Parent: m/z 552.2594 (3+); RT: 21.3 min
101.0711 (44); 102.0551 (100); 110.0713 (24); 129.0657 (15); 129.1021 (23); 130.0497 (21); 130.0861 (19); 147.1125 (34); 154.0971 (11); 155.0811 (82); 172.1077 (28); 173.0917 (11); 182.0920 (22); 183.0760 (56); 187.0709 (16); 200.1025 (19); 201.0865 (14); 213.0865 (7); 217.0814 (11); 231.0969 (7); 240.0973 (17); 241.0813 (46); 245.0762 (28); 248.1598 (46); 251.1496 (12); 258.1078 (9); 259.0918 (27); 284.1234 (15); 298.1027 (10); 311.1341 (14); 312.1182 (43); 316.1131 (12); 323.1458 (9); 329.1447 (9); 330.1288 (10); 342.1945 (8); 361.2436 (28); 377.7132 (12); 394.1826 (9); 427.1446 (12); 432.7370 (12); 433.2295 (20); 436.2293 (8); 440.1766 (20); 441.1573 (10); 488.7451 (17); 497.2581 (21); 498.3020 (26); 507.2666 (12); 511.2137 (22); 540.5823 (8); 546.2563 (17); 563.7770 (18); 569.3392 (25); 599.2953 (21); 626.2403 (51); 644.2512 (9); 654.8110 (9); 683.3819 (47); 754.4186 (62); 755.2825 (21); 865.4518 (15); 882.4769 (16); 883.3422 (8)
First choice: QAEEADEQANAHLTK
Assignment confidence: 99%
Modified residues: none
Chemical formula: C67H107N21O28
Calculated mass: 1653.7594 Da
Precursor error: -1.9 ppm
Explained intensity: 86%
Bonds covered: 13 of 14
Labelled peaks:
101.0711 → a1
102.0551 → Imm-E
110.0713 → Imm-H
129.1021 → y1-H2O
130.0861 → y1-NH3
147.1125 → y1
172.1077 → a2
173.0917 → internal-AE-CO
182.0920 → b2-H2O
183.0760 → b2-NH3
187.0709 → internal-AD
200.1025 → b2
201.0865 → internal-AE
217.0814 → internal-DE-CO
231.0969 → internal-EE-CO
240.0973 → internal-EQ-H2O
241.0813 → internal-EE-H2O
245.0762 → internal-DE
248.1598 → y2
251.1496 → internal-HL
258.1078 → internal-EQ
259.0918 → internal-EE
298.1027 → internal-EAD-H2O
311.1341 → b3-H2O
312.1182 → b3-NH3
316.1131 → internal-EAD
323.1458 → internal-NAH
329.1447 → b3
330.1288 → internal-AEE
342.1945 → y6²⁺
361.2436 → y3
377.7132 → y7²⁺
394.1826 → internal-ANAH
432.7370 → y8-H2O²⁺
433.2295 → y8-NH3²⁺
436.2293 → internal-NAHL
440.1766 → b4-H2O
441.1573 → b4-NH3
497.2581 → y9-H2O²⁺
498.3020 → y4
511.2137 → b5-H2O
546.2563 → precursor-H2O³⁺
563.7770 → y10²⁺
569.3392 → y5
599.2953 → y11²⁺
626.2403 → b6-H2O
644.2512 → b6
654.8110 → y12-H2O²⁺
683.3819 → y6
754.4186 → y7
755.2825 → b7-H2O
865.4518 → y8-NH3
882.4769 → y8
883.3422 → b8-H2O

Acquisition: Origin (species): Homo sapiens. Protease for the digest: trypsin. The experiment used HCD for fragmentation.